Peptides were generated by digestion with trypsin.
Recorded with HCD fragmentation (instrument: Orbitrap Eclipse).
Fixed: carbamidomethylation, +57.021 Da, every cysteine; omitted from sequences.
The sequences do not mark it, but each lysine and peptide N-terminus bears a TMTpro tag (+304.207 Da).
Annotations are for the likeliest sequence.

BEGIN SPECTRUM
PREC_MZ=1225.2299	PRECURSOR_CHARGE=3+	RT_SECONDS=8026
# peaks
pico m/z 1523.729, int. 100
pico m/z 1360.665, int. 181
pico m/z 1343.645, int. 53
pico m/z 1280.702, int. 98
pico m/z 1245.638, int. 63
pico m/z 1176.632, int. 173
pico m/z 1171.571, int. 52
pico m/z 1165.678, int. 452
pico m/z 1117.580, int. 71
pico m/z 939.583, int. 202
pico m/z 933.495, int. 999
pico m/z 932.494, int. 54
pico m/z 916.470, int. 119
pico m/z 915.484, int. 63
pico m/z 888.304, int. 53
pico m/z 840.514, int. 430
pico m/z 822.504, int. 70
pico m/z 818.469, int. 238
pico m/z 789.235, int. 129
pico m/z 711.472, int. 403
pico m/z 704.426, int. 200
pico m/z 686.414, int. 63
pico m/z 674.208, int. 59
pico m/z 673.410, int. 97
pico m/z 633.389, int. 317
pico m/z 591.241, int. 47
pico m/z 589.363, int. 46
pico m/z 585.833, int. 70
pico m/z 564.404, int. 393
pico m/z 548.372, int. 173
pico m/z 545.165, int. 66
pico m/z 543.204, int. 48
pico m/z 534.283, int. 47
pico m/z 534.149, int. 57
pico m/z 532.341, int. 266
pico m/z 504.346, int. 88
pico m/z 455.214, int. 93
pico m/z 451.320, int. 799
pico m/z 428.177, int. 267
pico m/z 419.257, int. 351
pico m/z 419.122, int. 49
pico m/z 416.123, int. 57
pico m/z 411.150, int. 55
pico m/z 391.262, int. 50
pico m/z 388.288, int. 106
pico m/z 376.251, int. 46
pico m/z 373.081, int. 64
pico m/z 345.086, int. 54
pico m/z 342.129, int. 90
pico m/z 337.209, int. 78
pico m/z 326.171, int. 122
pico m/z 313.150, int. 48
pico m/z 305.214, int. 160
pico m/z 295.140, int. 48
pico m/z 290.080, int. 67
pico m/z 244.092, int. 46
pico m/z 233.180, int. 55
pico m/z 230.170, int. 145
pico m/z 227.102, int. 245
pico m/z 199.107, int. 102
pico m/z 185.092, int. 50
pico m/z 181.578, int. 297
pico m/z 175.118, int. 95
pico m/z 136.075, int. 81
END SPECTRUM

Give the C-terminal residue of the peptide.
The residue is lysine (K).

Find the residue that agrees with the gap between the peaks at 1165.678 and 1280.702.
The separation is 115.024, consistent with aspartate (D) at residue mass 115.027.

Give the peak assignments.
- 136.075: immonium Y
- 185.092: internal PS
- 199.107: internal PE-CO
- 227.102: internal PE
- 244.092: internal QD
- 290.080: internal CE
- 295.140: internal PSQ-H2O
- 305.214: whole tag
- 313.150: internal PSQ
- 326.171: internal PEV
- 342.129: internal EDP
- 391.262: a(1)
- 419.122: internal CEE
- 419.257: b(1)
- 428.177: internal DPSQ
- 451.320: y(1)
- 455.214: internal PEVE
- 504.346: a(2)
- 532.341: b(2)
- 534.149: internal DCEE
- 564.404: y(2)
- 591.241: internal PSQDY
- 633.389: b(3)
- 686.414: b(4)-H2O
- 704.426: b(4)
- 711.472: y(3)
- 818.469: b(5)
- 822.504: y(4)-H2O
- 840.514: y(4)
- 915.484: b(6)-H2O
- 916.470: b(6)-NH3
- 933.495: b(6)
- 939.583: y(5)
- 1117.580: b(8)
- 1165.678: y(7)
- 1245.638: b(9)
- 1280.702: y(8)
- 1343.645: b(10)-NH3
- 1360.665: b(10)
- 1523.729: b(11)

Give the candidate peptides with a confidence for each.
NLTANDPSQDYVAS[+79.9663]DCEEDPEVEFLK (very likely, 95%)

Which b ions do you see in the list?
b1, b2, b3, b4, b5, b6, b8, b9, b10 and b11.